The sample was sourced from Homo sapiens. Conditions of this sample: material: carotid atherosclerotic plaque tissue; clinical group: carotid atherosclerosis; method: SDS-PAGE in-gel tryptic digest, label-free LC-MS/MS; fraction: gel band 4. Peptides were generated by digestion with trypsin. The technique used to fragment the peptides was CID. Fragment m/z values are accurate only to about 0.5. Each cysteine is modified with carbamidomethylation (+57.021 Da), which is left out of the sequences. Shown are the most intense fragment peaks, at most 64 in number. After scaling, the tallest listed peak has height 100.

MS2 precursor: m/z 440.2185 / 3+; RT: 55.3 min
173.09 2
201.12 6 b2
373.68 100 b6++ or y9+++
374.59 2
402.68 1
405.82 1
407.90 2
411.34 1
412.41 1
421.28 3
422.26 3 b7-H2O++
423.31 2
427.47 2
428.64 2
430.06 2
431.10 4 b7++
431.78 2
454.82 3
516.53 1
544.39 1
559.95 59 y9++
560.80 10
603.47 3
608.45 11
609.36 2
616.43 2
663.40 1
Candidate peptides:
* EAEMRQ[+0.9840]DLGIR (prob. 0.80)
* EAEMR[+0.9840]QDLGIR (prob. 0.05)
The doubt is over which residue is modified.
Protein: Apolipoprotein B receptor (APOBR, Q0VD83)
Position in protein: 469-479
Species: Homo sapiens
Observed mass: 1317.634 Da